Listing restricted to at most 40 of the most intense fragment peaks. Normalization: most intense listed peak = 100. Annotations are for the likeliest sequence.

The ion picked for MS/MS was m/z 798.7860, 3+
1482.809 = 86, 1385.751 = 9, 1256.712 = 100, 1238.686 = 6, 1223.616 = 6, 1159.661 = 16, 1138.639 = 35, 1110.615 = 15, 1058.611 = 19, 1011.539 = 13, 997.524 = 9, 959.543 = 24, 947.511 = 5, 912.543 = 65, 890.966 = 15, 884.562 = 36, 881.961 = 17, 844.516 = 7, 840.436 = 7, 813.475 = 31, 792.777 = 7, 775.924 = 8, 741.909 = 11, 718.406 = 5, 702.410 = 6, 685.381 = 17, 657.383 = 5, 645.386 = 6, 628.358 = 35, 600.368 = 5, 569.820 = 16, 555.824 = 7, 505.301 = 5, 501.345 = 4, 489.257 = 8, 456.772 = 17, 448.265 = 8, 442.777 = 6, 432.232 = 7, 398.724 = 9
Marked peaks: y4 = 501.345, y7 = 844.516, y8 = 959.543, y9 = 1058.611, y10 = 1159.661, y11 = 1256.712, y12 = 1385.751, y13 = 1482.809, y13 2+ = 741.909, b3 = 432.232, b5 = 628.358, b6 = 813.475, b7 = 912.543, b7 2+ = 456.772, b8 2+ = 505.301, b9 = 1138.639, b9 2+ = 569.820, b12 2+ = 718.406, b13 2+ = 775.924, b14 2+ = 840.436, b15 2+ = 890.966, b16 2+ = 947.511, b17 2+ = 1011.539, y19-H2O 2+ = 1110.615, b6-NH3 2+ = 398.724, b7-NH3 2+ = 448.265, b15-H2O 2+ = 881.961, p-H2O 3+ = 792.777
Best hit: RFQPVK(cam)VPEPTVDETIQILK
How sure: 0.45
Competing matches: (cam)-RFQPVKVPEPTVDETIQILK (0.20)
Same sequence; the site is what is uncertain.
Neutral mass: 2393.336 Da

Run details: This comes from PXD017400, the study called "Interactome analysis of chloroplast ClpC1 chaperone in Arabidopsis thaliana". Sample source (organism): Arabidopsis thaliana. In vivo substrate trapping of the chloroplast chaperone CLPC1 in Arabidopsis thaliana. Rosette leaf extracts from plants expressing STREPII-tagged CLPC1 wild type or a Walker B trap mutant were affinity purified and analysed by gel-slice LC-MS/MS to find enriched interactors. Conditions of this sample: material: rosette leaf, StrepTactin affinity eluate. Digestion was done with trypsin. These spectra were measured on Q Exactive.